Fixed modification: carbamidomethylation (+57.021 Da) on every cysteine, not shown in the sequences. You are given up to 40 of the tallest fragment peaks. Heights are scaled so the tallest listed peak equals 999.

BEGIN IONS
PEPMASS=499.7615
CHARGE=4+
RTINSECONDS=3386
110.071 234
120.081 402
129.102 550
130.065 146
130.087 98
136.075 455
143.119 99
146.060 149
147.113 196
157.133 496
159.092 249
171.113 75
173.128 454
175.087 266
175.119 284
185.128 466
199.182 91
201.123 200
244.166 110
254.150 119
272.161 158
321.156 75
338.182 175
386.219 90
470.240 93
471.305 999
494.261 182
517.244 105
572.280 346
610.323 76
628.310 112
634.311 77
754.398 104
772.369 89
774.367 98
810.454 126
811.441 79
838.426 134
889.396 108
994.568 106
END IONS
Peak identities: 175.119 y1 | 338.182 y2 | 572.280 y4 | 774.367 y5 | 889.396 y6 | 634.311 y10^2 | 628.310 y16^3 | 185.128 b2 | 272.161 b3 | 994.568 b10 | 321.156 y2-NH3 | 254.150 b3-H2O | 157.133 a2 | 244.166 a3 | 173.128 internal SL-CO | 201.123 internal SL | 494.261 internal PPAID | 136.075 imm Y | 159.092 imm W
Suggested sequence: LASLSEKPPAIDW(ox)AYYR (fair)

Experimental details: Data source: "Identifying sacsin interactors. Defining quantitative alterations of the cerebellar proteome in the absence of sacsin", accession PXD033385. Organisms in this study: Homo sapiens and Mus musculus. Sample conditions: strain: C57BL/6; material: cerebellum; genotype: Sacs knockout; extract: whole tissue lysate (8 M urea); method: Orbitrap Exploris 480. Peptides were produced with trypsin as the protease. Fragmentation was carried out by HCD.